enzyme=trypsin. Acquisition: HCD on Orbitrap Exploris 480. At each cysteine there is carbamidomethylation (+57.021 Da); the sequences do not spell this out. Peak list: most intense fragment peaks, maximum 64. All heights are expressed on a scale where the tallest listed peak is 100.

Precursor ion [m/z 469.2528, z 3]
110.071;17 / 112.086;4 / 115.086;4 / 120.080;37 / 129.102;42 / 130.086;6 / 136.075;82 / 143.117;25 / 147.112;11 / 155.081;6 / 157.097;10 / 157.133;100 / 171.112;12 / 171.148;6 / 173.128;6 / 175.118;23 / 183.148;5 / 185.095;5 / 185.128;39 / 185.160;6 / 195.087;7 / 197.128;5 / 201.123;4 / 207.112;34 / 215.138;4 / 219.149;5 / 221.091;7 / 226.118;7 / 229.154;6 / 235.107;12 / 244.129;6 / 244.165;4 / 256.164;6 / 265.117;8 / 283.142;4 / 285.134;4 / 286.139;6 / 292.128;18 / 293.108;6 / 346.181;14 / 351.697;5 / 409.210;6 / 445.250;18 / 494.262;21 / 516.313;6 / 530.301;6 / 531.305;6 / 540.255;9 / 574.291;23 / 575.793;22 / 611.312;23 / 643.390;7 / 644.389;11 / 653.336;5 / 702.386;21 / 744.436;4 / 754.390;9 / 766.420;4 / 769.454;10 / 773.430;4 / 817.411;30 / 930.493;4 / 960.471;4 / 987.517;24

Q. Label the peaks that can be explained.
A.
175.118: y1 +R
346.181: y3 +GN
445.250: y4 +V
574.291: y5 +E
702.386: y6 +K
351.697: y6^2
817.411: y7 +D
409.210: y7^2
930.493: y8 +L
987.517: y9 +G
494.262: y9^2
575.793: y10^2 +Y
611.312: y11^2 +A
185.128: b2 +AL
256.164: b3 +A
157.133: a2
129.102: internal VG-28
143.117: internal GL-28
157.097: internal VG
171.112: internal GL
207.112: internal AY-28
221.091: internal YG
235.107: internal AY
244.129: internal DK
286.139: internal GLD
292.128: internal AYG
112.086: Imm-R-17
136.075: Imm-Y

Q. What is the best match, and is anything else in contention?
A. ALAYGLDKEVGNR
Reliability: 99%

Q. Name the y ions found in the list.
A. y1, y3, y4, y5, y6, y7, y8, y9, y10 and y11.

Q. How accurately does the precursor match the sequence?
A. Theoretical m/z = 469.2527, thus error = +0.3 ppm.

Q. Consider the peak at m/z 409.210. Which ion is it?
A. The annotation at m/z 409.210 is y7^2, which stands for the last 7 residues (DKEVGNR), charge 2+.